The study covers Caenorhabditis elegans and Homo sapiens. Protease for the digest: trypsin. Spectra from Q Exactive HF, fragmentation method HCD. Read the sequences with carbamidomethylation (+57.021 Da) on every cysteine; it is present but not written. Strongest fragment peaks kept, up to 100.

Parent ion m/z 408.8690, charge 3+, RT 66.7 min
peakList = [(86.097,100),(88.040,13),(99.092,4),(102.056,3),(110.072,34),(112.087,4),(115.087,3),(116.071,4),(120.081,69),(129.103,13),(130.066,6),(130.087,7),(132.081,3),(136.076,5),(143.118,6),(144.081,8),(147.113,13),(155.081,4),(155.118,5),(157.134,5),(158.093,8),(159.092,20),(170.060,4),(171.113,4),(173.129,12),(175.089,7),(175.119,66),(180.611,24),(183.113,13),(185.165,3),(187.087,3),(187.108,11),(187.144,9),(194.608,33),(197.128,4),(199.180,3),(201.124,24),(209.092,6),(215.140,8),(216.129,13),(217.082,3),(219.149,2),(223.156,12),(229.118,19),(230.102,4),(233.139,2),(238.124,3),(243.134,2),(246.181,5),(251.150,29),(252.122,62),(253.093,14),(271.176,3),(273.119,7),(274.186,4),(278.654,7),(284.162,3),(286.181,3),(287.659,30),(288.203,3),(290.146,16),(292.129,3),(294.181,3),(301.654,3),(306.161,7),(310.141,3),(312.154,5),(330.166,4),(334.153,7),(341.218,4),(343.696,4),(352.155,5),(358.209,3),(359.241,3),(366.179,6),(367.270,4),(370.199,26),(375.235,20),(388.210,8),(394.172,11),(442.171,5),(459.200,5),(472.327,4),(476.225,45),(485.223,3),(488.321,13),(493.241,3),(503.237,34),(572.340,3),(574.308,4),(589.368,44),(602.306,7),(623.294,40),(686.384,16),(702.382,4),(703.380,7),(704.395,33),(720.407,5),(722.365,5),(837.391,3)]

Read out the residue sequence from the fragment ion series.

Precursor at m/z 408.8690 and 3+, hence neutral mass 1223.585 Da.

The y series goes from the C-terminus, and its starting value is water plus a proton (19.018):
y1 175.119: +156.101 = R
y2 290.146: +115.027 = D
y3 476.225: +186.079 = W
y4 623.294: +147.069 = F
y5 722.365: +99.071 = V
y6 837.391: +115.026 = D
What remains between the final y ion and the whole peptide (MH+)? 387.20 = unidentified residues

b-ion series, N-terminus onward, starting at 1.007 (a proton):
b2 251.150: +250.143 = a mass that would fit H + L/I
b3 388.210: +137.060 = H
b4 503.237: +115.027 = D
b5 602.306: +99.069 = V

These steps get as far as [gap 250.143]HDVFWDR, leaving the gaps open.

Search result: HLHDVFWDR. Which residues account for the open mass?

Gap 250.143 -> HL (250.143)
The whole peptide comes to 1223.584 Da, against 1223.585 measured.

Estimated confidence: 99%
Annotated peaks: {"86.097": "Imm-L/I", "120.081": "Imm-F", "175.119": "y1", "252.122": "b4^2", "476.225": "y3", "623.294": "y4", "110.072": "Imm-H", "503.237": "b4", "194.608": "b3^2", "251.150": "b2", "370.199": "b3-18", "159.092": "Imm-W", "290.146": "y2", "253.093": "int(HD)", "88.040": "Imm-D", "223.156": "a2", "388.210": "b3", "158.093": "y1-17", "306.161": "int(FW-28)", "273.119": "y2-17", "602.306": "b5", "334.153": "int(FW)", "366.179": "int(LHD)", "459.200": "y3-17", "312.154": "y4^2", "722.365": "y5", "230.102": "y3-17^2", "112.087": "Imm-R-17", "574.308": "a5", "837.391": "y6", "301.654": "b5^2", "485.223": "b4-18", "233.139": "b2-18"}